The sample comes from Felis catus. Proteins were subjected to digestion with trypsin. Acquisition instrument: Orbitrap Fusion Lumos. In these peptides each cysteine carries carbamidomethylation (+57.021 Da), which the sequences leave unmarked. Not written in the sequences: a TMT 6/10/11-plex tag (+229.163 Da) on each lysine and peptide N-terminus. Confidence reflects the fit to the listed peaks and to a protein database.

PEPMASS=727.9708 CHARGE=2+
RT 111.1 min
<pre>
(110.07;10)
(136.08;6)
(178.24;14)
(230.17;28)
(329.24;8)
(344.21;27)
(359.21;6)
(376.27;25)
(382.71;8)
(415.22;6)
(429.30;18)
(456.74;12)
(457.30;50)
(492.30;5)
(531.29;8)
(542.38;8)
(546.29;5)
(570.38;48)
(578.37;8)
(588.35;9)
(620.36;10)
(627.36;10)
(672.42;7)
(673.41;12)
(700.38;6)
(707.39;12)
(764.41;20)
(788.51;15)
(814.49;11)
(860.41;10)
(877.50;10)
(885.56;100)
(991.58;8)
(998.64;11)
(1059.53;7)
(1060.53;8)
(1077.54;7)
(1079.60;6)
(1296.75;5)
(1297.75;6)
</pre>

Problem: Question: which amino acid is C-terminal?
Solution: Residue: lysine (K).

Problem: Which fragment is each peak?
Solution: tag ion = 230.17; b1 = 344.21; y1 = 376.27; a2 = 429.30; b2 = 457.30; a3 = 542.38; b3 = 570.38; y3 = 578.37; y5 = 788.51; y6 = 885.56; y7 = 998.64

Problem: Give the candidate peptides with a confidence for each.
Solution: NIIPPLTTK
Probability correct: 0.99
Probably mixed in: VYQSPDGTLLIHNLQPR/3 at m/z 727.41, with b2 = 492.30; b3 = 620.36; y5 = 627.36; b4 = 707.39; y6 = 764.41; y7 = 877.50; b8 = 1077.54